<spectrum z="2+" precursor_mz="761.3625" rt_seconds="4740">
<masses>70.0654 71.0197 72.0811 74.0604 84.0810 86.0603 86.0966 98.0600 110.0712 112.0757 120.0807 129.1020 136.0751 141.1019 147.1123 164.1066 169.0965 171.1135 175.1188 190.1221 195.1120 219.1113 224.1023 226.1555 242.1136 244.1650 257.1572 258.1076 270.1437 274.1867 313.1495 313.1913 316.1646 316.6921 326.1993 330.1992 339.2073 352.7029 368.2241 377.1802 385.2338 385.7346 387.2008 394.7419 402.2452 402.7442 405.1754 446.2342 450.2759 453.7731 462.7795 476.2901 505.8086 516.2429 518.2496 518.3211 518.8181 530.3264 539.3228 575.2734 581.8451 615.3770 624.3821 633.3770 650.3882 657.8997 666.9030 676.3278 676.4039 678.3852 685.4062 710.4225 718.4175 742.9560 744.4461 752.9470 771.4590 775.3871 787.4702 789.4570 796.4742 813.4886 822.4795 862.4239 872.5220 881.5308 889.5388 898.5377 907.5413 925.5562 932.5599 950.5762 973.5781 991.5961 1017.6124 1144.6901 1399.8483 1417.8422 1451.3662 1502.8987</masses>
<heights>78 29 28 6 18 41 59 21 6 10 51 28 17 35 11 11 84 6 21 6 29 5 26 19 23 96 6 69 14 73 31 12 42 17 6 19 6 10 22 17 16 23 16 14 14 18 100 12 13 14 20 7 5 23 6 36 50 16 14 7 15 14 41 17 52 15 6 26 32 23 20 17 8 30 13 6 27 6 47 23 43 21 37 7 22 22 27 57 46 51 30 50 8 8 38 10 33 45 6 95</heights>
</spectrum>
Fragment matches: 175.1188 is y1, 274.1867 is y2, 446.2342 is y4, 575.2734 is y5, 676.3278 is y6, 775.3871 is y7, 862.4239 is y8, 242.1136 is b2, 313.1495 is b3, 257.1572 is y2-NH3, 224.1023 is b2-H2O, 70.0654 is imm(P), 72.0811 is imm(V), 74.0604 is imm(T), 120.0807 is imm(F)
Best candidate: (carb)-TPAFAESVTEGDVR - likely, 75%; else something else - unlikely, 25%

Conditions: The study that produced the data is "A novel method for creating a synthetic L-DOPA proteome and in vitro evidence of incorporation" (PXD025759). The sample is from Homo sapiens. The digest was prepared with trypsin. Measurements were performed with Q Exactive as the instrument.